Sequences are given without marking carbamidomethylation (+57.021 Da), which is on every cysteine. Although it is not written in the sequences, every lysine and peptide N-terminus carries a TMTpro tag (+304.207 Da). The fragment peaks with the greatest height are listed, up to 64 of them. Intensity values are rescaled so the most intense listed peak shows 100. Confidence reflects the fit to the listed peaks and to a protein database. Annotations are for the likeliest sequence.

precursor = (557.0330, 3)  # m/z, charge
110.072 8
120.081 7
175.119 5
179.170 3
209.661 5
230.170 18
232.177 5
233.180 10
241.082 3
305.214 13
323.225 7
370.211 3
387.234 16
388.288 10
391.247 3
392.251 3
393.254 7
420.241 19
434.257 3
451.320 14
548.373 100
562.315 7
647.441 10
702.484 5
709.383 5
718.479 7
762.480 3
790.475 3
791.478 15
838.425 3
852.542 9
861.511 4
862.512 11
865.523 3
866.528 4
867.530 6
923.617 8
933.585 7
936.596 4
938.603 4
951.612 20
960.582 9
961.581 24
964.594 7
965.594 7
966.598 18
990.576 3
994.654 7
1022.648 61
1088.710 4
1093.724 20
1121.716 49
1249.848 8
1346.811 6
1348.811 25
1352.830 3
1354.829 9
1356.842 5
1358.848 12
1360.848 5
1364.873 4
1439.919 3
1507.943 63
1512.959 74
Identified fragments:
451.320  y1 +K
548.373  y2 +P
647.441  y3 +V
718.479  y4 +A
1249.848  y6 +KV
420.241  b1 +D
852.542  b2 +K
951.612  b3 +V
1022.648  b4 +A
1121.716  b5 +V
923.617  a3
994.654  a4
1093.724  a5
702.484  int(KVAV)
305.214  tag ion
Proposed peptide: DKVAVPK
How sure: 0.99
Also possible: n/a
PTMs: only the fixed ones | Chemical formula: C58[13C]21H136N12[15N]6O19 | Share of listed intensity explained: 42% | Bonds covered: 6 of 6 | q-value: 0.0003

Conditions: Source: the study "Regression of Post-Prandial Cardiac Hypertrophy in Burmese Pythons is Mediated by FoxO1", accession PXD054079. The sample derives from Python bivittatus. Sample details: material: heart ventricle tissue; mixed: pooled feeding timepoints (TMT multiplex). The digesting enzyme was trypsin. The instrument used was Q Exactive HF-X. The software merged each recognised isotope cluster into one peak at charge 1.